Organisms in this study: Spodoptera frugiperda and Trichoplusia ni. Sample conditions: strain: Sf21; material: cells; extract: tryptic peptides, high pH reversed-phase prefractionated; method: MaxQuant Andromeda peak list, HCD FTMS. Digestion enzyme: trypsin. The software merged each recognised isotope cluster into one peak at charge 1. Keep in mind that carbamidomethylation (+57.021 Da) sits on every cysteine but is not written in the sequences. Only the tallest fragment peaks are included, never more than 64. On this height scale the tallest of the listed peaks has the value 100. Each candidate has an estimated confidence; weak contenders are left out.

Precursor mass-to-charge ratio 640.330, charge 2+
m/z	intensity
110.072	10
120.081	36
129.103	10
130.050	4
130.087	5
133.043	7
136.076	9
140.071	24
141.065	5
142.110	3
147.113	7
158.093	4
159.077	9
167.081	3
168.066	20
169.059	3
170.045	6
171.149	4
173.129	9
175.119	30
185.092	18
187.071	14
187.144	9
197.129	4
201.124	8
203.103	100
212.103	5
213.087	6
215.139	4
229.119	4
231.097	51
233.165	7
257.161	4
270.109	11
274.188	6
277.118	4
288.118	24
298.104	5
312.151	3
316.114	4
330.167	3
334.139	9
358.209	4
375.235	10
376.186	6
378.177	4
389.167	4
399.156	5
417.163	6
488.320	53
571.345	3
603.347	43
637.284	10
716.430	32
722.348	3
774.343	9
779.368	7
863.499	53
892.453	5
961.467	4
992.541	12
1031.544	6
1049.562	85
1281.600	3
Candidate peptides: {"TEGEFIDLTVR": "99%"}
Mods: none; Calculated mass: 1278.6456 Da; Backbone bonds with an ion: 9 of 10; Neutral mass: 1278.645 Da
Explained peaks: 175.119 y1 | 274.188 y2 | 375.235 y3 | 488.320 y4 | 603.347 y5 | 716.430 y6 | 863.499 y7 | 992.541 y8 | 1049.562 y9 | 231.097 b2 | 288.118 b3 | 417.163 b4 | 158.093 y1-NH3 | 257.161 y2-NH3 | 358.209 y3-NH3 | 1031.544 y9-H2O | 213.087 b2-H2O | 270.109 b3-H2O | 399.156 b4-H2O | 203.103 a2 | 389.167 a4 | 159.077 internal-EG-CO | 169.059 internal-EG-H2O | 173.129 internal-TV-CO | 187.071 internal-EG | 187.144 internal-LT-CO | 197.129 internal-LT-H2O | 201.124 internal-TV | 215.139 internal-LT | 229.119 internal-ID | 277.118 internal-EF | 298.104 internal-EGE-H2O | 316.114 internal-EGE | 330.167 internal-DLT | 334.139 internal-GEF | 376.186 internal-FID | 120.081 immonium F